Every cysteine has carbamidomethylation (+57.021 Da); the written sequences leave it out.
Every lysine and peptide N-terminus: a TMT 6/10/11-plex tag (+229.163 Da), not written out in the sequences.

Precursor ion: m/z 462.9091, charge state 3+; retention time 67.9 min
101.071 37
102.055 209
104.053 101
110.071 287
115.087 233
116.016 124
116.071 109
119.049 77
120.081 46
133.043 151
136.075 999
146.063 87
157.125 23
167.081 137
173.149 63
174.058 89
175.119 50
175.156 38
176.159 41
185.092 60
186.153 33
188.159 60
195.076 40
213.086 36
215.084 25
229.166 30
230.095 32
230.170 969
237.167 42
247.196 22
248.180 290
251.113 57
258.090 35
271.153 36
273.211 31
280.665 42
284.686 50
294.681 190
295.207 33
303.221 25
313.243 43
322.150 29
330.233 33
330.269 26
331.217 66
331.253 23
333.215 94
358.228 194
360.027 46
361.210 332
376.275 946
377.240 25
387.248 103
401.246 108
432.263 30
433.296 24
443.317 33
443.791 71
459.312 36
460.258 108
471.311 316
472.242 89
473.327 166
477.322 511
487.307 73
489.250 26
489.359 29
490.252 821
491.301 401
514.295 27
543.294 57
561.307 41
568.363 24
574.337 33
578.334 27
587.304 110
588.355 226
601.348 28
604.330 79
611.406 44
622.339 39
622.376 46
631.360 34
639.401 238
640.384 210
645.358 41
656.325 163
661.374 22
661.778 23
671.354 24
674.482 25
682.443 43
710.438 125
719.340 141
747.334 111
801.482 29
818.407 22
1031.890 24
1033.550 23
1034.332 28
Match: MEPCYTK
Assignment confidence: 99%
Theoretical neutral mass: 1385.7089 Da | Error: -2.5 ppm | Bonds covered: 6 of 6 | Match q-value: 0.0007 | Protein match: Protein Niban 1 (Niban1, Q3UW53) | Location: 405-411 | Neutral mass: 1385.705 Da
Ions assigned:
mz,ion
102.055,imm E
104.053,imm M
133.043,imm C(cam)
136.075,imm Y
230.170,cleaved tag
333.215,a1
361.210,b1
376.275,y1
459.312,y2-H2O
472.242,b2-H2O
477.322,y2
490.252,b2
587.304,b3
622.376,y3-H2O
640.384,y3
719.340,a4
747.334,b4

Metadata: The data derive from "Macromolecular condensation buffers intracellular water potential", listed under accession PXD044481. Sample from Mus musculus. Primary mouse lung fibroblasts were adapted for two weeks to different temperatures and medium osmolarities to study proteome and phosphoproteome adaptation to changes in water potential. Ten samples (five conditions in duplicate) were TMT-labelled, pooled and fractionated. Recorded for this sample: material: primary lung fibroblasts; tmt channels: control, hypoosmotic, hyperosmotic, low temperature, high temperature (duplicates) mixed in one run. Proteins were cut into peptides with trypsin. The instrument in this experiment was Q Exactive; ions were fragmented by HCD.